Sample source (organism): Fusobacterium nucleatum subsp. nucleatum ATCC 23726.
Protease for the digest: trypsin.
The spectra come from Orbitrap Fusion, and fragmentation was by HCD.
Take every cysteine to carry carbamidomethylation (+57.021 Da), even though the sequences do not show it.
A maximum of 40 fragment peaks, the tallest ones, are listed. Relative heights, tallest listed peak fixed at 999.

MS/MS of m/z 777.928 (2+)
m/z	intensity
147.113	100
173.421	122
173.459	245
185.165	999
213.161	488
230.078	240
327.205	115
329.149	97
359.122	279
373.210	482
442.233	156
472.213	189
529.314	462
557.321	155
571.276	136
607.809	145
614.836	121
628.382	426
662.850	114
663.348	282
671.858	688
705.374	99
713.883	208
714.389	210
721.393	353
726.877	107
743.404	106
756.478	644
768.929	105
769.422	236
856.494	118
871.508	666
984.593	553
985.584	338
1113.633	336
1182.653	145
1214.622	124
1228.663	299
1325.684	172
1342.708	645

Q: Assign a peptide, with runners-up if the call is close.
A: LVNDELDKVRPEK [0.99]

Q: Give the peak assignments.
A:
ion	m/z
y1	147.113
y3	373.210
y4	529.314
y5	628.382
y6	756.478
y7	871.508
y8	984.593
y9	1113.633
y9²⁺	557.321
y10	1228.663
y10²⁺	614.836
y11	1342.708
y11²⁺	671.858
y12²⁺	721.393
b2	213.161
b3	327.205
b4	442.233
b5	571.276
b10	1182.653
y11-NH3	1325.684
y11-H2O²⁺	662.850
y11-NH3²⁺	663.348
a2	185.165
parent-H2O²⁺	768.929
parent-NH3²⁺	769.422
ND internal	230.078
VND internal	329.149
NDE internal	359.122

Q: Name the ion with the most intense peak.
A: The peak at m/z 185.165 is the ion a2, which here means the first 2 residues (LV), charge 1+, minus CO.

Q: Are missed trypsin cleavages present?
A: 1, on the C-terminal side of K8.